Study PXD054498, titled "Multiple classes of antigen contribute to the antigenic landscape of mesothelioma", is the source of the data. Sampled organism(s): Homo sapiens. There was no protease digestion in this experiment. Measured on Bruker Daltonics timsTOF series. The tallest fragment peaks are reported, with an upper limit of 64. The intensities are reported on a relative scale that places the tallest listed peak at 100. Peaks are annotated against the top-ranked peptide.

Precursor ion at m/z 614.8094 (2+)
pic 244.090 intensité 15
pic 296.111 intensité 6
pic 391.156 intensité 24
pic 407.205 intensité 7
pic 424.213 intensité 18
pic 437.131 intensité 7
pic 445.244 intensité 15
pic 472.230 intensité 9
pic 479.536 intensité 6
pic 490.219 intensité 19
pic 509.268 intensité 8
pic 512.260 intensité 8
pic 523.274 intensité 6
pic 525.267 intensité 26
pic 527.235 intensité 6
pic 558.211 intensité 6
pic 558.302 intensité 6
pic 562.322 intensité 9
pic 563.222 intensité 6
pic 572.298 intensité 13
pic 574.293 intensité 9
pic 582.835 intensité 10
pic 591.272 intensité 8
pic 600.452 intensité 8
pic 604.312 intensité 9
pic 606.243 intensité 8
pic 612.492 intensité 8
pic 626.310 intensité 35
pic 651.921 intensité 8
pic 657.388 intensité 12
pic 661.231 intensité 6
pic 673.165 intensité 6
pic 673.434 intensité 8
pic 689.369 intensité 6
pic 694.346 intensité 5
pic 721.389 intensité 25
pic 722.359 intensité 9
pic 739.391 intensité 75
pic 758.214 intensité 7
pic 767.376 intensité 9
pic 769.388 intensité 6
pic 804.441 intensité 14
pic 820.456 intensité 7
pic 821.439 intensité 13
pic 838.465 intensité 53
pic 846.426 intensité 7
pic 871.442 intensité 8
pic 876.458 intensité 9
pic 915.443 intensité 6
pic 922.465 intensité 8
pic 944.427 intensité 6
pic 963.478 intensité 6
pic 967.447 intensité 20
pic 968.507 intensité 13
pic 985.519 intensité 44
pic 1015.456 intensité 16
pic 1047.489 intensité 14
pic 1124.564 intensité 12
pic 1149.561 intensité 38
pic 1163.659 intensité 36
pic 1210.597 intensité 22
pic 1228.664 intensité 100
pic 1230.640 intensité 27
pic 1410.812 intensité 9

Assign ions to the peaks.
ion	m/z
y3+	424.213
y4+	525.267
y5+	626.310
y6+	739.391
y7+	838.465
y8+	985.519
b2+	244.090
b3+	391.156
b4+	490.219
y6-H2O+	721.389
y6-NH3+	722.359
y7-H2O+	820.456
y7-NH3+	821.439
y8-NH3+	968.507

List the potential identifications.
NEFVLTTKNY
ID confidence: 99%

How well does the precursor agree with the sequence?
Error -7.6 ppm vs. calculated m/z 614.8141.

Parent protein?
ATP-dependent RNA helicase DHX15 (DHX15, O43143), residues 737 to 746.